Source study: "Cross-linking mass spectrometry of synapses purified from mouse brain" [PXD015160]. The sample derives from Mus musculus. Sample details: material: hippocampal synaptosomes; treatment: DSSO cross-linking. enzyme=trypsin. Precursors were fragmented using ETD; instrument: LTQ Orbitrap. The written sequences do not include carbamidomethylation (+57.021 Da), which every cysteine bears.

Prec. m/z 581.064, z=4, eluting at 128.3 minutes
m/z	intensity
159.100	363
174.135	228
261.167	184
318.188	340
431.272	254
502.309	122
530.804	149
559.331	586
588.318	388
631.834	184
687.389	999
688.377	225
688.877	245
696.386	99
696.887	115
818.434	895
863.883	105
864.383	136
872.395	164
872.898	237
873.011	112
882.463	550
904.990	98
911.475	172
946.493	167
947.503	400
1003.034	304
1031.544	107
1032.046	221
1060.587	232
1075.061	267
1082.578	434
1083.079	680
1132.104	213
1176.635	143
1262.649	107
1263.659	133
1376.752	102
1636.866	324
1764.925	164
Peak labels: 159.100: z1 +R, 588.318: z10++, 688.377: z12++ +LS, 818.434: z14++ +YP, 882.463: z15++ +Q, 946.493: z17++ +AG, 1003.034: z18++ +L, 1031.544: z19++ +G, 1075.061: z20++ +S, 174.135: c1 +R, 261.167: c2 +S, 318.188: c3 +G, 431.272: c4 +L, 502.309: c5 +A, 559.331: c6 +G, 687.389: c7 +Q, 947.503: c9 +YP, 1060.587: c10 +L, 1262.649: c12 +SD, 631.834: c12++, 1082.578: c20++, 1176.635: z10+H, 1376.752: z12+H, 1636.866: z14+H, 1764.925: z15+H, 688.877: z12++ M+1, 1032.046: z19++ M+1, 1083.079: c20++ M+1, 1263.659: c12 M+1
Ranked matches:
  RSGLAGQYPLSDFALLTEARR | almost certain, 99%
Chemical formula: C102H165N31O31
Explained intensity: 85%
Bond coverage: 12 of 20
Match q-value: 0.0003
Stretches of unproven order: Y8-P9, F13-R20